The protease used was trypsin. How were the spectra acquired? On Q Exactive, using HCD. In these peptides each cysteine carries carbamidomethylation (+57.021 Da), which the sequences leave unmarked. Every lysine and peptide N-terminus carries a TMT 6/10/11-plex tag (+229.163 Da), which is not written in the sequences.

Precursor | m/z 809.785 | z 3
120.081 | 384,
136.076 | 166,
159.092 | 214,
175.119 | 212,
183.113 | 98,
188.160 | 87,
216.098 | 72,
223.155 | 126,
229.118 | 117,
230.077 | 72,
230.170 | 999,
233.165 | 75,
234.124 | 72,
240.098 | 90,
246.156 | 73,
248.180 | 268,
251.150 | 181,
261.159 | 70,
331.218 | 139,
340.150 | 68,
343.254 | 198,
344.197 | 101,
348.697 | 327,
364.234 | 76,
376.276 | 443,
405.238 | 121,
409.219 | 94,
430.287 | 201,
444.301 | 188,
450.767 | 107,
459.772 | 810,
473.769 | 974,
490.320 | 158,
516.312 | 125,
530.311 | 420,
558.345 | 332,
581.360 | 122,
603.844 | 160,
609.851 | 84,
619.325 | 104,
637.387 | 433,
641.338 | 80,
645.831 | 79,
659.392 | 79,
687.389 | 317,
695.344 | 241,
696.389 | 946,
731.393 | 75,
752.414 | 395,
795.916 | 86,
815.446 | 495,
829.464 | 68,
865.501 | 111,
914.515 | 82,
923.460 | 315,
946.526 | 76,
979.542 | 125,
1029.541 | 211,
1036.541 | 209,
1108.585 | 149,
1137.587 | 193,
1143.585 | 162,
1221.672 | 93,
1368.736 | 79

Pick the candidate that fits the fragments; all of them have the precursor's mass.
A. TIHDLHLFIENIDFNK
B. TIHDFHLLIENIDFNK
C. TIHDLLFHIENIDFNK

Option A: TIHDLHLFIENIDFNK. b and y ions matched in the spectrum: 19 for A, 14 for B and 15 for C.

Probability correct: 0.99
Peak identities:
* 120.081 = immonium F
* 223.155 = IH-CO internal
* 229.118 = DL internal
* 230.170 = intact tag
* 233.165 = LF-CO internal
* 251.150 = IH internal
* 261.159 = LF internal
* 331.218 = b1
* 348.697 = b4^2
* 364.234 = LHL internal
* 376.276 = y1
* 405.238 = b5^2
* 444.301 = b2
* 473.769 = b6^2
* 490.320 = y2
* 530.311 = b7^2
* 581.360 = b3
* 603.844 = b8^2
* 637.387 = y3
* 696.389 = b4
* 752.414 = y4
* 829.464 = b12-H2O^2
* 865.501 = y5
* 946.526 = b6
* 979.542 = y6
* 1108.585 = y7
* 1221.672 = y8
* 1368.736 = y9